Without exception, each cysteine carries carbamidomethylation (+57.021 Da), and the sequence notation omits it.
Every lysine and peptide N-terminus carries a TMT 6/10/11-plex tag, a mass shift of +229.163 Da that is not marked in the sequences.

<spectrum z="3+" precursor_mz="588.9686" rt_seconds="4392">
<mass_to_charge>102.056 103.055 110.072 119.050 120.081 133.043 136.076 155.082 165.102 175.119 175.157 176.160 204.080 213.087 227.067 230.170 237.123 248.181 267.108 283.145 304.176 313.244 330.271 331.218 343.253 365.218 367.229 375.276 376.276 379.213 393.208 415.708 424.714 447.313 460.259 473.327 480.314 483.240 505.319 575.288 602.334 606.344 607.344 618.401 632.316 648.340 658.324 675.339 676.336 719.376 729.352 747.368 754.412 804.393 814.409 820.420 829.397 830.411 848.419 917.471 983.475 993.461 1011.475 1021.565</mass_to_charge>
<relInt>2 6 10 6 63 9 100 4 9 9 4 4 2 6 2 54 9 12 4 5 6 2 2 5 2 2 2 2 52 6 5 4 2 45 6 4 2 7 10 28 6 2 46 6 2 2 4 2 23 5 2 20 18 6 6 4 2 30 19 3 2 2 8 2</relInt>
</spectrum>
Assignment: TEDTATYFCAK
Reliability: confident, 99%
Mods: only the fixed ones
Monoisotopic mass: 1763.8806 Da
Precursor error: +1.9 ppm
Matched intensity: 75%
Cleavages seen: 10 of 10
Neutral mass: 1763.884 Da
Residues the ladder does not order: none
Fragment ions:
376.276 → y1
447.313 → y2
607.344 → y3
304.176 → y3++
754.412 → y4
917.471 → y5
331.218 → b1
460.259 → b2
575.288 → b3
676.336 → b4
747.368 → b5
848.419 → b6
1011.475 → b7
658.324 → b4-H2O
830.411 → b6-H2O
648.340 → a4
719.376 → a5
820.420 → a6
102.056 → immonium E
120.081 → immonium F
133.043 → immonium C(cam)
136.076 → immonium Y
230.170 → intact tag

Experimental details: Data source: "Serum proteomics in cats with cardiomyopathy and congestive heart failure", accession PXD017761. The sample under study is from Felis catus. Sample conditions: material: serum. The protease used was trypsin. Mass spectrometer used: Q Exactive.